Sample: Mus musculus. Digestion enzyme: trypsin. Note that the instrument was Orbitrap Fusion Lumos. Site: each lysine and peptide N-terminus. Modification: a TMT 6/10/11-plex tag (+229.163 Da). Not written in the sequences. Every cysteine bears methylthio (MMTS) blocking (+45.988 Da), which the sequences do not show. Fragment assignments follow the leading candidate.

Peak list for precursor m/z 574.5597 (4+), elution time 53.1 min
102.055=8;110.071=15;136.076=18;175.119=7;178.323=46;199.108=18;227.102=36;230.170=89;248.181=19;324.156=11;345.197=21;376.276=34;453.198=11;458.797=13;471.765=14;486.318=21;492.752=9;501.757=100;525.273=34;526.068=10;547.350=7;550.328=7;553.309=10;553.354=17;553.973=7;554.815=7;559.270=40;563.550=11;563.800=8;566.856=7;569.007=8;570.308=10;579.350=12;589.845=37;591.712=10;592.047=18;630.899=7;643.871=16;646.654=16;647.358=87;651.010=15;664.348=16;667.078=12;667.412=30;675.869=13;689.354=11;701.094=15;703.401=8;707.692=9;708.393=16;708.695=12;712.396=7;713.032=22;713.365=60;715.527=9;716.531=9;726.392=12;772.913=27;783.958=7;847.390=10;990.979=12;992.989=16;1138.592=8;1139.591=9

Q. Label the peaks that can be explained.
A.
y1 +K 376.276
y2 +C 525.273
y6++ 501.757
y7++ +D 559.270
y12+++ 651.010
b1 +D 345.197
b4++ +ITK 458.797
b6++ +FD 589.845
b7++ +D 647.358
b8++ +G 675.869
b9++ +T 726.392
y3-NH3 664.348
y6-H2O++ 492.752
immonium Y 136.076
tag ion 230.170

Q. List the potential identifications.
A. DITKFDDGTYRCK
How sure: 99%
Lower-ranked matches: n/a

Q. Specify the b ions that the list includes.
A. b1, b4, b6, b7, b8 and b9.

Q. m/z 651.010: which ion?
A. Identity of m/z 651.010: y12+++ - the last 12 residues (ITKFDDGTYRCK), charge 3+.

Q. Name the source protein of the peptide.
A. Titin (Ttn, A2ASS6), residues 33419 to 33431.